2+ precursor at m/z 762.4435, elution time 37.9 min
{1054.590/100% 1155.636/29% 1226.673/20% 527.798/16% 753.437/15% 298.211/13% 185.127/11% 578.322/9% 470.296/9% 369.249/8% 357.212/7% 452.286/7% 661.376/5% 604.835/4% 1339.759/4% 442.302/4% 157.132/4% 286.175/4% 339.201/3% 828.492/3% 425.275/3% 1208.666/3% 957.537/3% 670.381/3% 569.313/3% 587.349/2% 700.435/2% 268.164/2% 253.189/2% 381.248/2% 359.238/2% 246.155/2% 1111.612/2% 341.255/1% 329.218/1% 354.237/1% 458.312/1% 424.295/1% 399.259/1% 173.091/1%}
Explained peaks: y2 +AR at 246.155, y3 +L at 359.238, y4 +V at 458.312, y5 +E at 587.349, y6 +L at 700.435, y7 +Q at 828.492, y8 +E at 957.537, y9 +P at 1054.590, y9++ at 527.798, y10 +T at 1155.636, y10++ at 578.322, y11 +A at 1226.673, y12 +L at 1339.759, y12++ at 670.381, b2 +AL at 185.127, b3 +L at 298.211, b4 +A at 369.249, b5 +T at 470.296, y10-H2O++ at 569.313, y11-H2O at 1208.666, y11-H2O++ at 604.835, y12-H2O++ at 661.376, b5-H2O at 452.286, a2 at 157.132, a4 at 341.255, a5 at 442.302, p-H2O++ at 753.437, AT internal at 173.091, LAT-H2O internal at 268.164, LAT internal at 286.175, LLAT internal at 399.259
Ranked matches:
#1 ALLATPEQLEVLAR (very strong, 99%)
Monoisotopic mass: 1522.8719 Da | Error: +0.4 ppm | Explained intensity: 93% | Bond coverage: 11 of 13 | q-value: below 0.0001 | Source protein: DAK2 domain protein (FEAC_08070, A0A0D8FVQ9) | Residues: 158-171 | Measured neutral mass: 1522.872 Da

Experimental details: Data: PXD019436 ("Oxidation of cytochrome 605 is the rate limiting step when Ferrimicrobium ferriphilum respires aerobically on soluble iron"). Species sampled: Ferrimicrobium acidiphilum DSM 19497. Conditions of this sample: strain: DSM 19497; material: cells. Digestion: trypsin. The measurements used Orbitrap Fusion as the mass spectrometer and HCD for fragmentation.